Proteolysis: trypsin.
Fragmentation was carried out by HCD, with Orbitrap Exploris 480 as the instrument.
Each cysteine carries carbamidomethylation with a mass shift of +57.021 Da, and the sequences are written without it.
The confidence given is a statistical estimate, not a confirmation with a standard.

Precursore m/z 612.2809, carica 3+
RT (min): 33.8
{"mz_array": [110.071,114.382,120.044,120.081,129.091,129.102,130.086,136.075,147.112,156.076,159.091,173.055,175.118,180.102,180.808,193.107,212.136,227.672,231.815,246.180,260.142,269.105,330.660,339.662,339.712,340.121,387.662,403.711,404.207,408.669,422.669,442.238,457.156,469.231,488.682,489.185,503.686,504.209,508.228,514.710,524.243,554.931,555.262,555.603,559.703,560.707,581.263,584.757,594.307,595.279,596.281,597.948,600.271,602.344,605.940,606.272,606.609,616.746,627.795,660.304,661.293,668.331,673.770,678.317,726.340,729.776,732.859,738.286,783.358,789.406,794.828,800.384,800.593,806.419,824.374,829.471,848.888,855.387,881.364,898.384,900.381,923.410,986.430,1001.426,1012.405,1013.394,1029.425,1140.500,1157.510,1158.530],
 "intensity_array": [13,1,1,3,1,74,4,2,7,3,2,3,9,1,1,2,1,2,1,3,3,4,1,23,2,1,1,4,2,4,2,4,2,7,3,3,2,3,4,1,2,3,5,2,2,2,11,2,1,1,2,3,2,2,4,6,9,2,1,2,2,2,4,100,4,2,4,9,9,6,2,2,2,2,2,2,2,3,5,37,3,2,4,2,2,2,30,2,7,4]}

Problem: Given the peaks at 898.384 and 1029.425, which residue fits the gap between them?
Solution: The observed gap, 131.041, agrees with the residue mass of methionine (M), 131.040.

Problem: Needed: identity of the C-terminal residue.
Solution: That is arginine (R).

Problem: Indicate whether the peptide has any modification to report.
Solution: Yes, list carbamylation on the N-terminus.

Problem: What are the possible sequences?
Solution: (+43.01)-ELRPEDDMKPGSFDR
Confidence: fairly high

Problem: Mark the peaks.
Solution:
120.081: F immonium
173.055: b1
175.118: y1
260.142: int. MK
330.660: y6-H2O^2
339.662: y6^2
403.711: y7^2
442.238: b3
457.156: int. PEDD
469.231: y8^2
504.209: int. PGSFD
524.243: y4
554.931: y14^3
555.262: y14^3+i
581.263: y5
606.272: prec-H2O^3
606.609: prec-NH3^3
627.795: b10^2
660.304: y6-H2O
661.293: y6-NH3
668.331: b5
678.317: y6
783.358: b6
806.419: y7
881.364: b7-NH3
898.384: b7
1001.426: a8
1012.405: b8-NH3
1029.425: b8
1140.500: b9-NH3
1157.510: b9